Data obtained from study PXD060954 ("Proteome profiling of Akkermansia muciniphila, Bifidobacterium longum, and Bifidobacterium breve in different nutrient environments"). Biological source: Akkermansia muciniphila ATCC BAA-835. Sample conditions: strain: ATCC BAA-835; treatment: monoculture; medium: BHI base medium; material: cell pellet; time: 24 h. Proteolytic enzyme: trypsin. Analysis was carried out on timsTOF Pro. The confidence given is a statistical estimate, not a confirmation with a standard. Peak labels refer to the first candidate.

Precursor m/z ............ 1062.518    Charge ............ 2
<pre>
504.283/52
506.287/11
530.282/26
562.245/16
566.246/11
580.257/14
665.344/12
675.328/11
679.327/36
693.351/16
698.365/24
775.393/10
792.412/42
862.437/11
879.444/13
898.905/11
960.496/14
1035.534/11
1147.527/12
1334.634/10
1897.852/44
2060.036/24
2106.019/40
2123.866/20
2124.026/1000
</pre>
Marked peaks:
2124.026  p+
504.283  y4+
1897.852  y17+
792.412  b7+
530.282  b5+
698.365  y6+
693.351  b6+
960.496  b9-H2O+
879.444  b8+
675.328  b6-H2O+
898.905  y16++
1035.534  b10+
Best hit: LITSDYVSVGDFEGHPM[+15.9949]LK
How sure: confident, 99%
Modifications: oxidation on M17 | Protein match: Fumarate hydratase class I (Amuc_2144, B2UPS4) | Position in protein: 23-41 | Protein's organism: Akkermansia muciniphila | Measured neutral mass: 2123.021 Da | Order not shown by the fragments: S4-D5, V9-G10, D11-E13, G14-H15, P16-K19